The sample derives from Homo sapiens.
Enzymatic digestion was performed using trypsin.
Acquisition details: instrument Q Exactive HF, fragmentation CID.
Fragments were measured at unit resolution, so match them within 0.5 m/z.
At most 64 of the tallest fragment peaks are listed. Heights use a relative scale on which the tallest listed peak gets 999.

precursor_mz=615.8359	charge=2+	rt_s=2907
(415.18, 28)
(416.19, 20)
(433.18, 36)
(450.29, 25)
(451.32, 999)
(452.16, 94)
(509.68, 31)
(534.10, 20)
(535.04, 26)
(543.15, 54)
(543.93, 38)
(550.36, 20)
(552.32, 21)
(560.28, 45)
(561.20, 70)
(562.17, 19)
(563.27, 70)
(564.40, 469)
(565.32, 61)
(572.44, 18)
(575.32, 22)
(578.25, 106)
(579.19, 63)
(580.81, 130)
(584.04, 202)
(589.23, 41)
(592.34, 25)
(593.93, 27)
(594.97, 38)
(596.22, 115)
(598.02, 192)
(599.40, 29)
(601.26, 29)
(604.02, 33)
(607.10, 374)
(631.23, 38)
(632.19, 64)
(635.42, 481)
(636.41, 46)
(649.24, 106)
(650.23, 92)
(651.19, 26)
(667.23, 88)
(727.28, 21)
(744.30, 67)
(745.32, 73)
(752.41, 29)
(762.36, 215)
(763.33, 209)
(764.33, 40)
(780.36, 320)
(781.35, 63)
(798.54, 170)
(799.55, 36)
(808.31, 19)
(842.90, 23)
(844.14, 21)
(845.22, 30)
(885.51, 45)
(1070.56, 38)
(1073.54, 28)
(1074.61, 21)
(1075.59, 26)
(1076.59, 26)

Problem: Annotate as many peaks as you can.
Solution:
- y1 +K[TMTpro], 451.32
- y2 +I, 564.40
- y3 +A, 635.42
- y4 +Y, 798.54
- y5 +S, 885.51
- b5, 433.18
- b6 +Y, 596.22
- b7 +A, 667.23
- b8 +I, 780.36
- b5-H2O, 415.18
- b6-H2O, 578.25
- b7-H2O, 649.24
- b8-H2O, 762.36
- prec-H2O++, 607.10
- y1 iso1, 452.16
- y2 iso1, 565.32
- y3 iso1, 636.41
- b8 iso1, 781.35
- y4 iso1, 799.55

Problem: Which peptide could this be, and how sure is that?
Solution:
  GSSNSYAIK[TMTpro]	99%

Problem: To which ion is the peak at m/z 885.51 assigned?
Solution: m/z 885.51 represents y5, namely the last 5 residues (SYAIK), charge 1+.